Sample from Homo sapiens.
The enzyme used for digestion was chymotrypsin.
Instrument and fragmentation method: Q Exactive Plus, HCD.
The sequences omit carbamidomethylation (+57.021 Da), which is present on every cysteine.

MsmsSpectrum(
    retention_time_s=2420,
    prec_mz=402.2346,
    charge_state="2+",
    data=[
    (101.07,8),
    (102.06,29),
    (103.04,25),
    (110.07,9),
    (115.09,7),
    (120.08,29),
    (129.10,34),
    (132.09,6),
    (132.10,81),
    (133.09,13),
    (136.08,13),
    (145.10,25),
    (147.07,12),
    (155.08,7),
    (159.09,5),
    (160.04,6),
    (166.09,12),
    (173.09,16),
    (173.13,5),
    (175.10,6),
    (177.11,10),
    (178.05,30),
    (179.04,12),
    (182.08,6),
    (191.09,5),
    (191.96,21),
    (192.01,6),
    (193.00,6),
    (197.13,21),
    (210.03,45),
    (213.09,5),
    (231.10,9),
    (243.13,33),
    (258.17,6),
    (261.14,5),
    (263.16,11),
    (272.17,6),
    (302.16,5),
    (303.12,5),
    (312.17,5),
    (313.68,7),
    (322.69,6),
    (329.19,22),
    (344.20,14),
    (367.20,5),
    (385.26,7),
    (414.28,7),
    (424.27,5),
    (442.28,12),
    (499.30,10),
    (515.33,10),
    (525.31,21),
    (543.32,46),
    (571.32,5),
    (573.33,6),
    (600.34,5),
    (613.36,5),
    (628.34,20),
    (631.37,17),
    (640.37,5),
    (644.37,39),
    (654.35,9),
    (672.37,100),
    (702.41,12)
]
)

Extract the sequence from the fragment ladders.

The precursor is at m/z 402.2346, its charge is 2+, and its neutral mass is 802.455 Da.

The y series goes from the C-terminus, and its starting value is water plus a proton (19.018):
y1 132.10: +113.08 = L/I
y2 261.14: +129.04 = E
y(n) 631.37: +370.23 = a gap that this step does not resolve
y(n) 702.41: +71.04 = A
MH+ - last y ion: 101.05 = T

b series, read from the N-terminus, starting from a proton (1.007):
b2 173.09: +172.08 = perhaps A + T (order unknown)
b3 329.19: +156.10 = R
b4 442.28: +113.09 = L/I
b5 543.32: +101.04 = T
b6 672.37: +129.05 = E
MH+ less water exceeds the last b ion by 113.08, corresponding to L/I

The peptide comes out as TARITEL, calculated mass 802.455 Da. Caveat: nothing in these steps tells L from I.

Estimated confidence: confident, 99%
Matched peaks: b6 (672.37), y1 (132.10), b5 (543.32), a6 (644.37), y2-H2O (243.13), imm(E) (102.06), a2 (145.10), b3 (329.19), b5-H2O (525.31), y5 (631.37), b2 (173.09), y6 (702.41), b4 (442.28), b5-H2O^2+ (263.16), a5 (515.33), int. TE (231.10), b6-H2O (654.35), a4 (414.28), b2-H2O (155.08), b5^2+ (272.17), int. TE-H2O (213.09), y5-H2O (613.36), b3-NH3 (312.17), y2 (261.14), b4-H2O (424.27)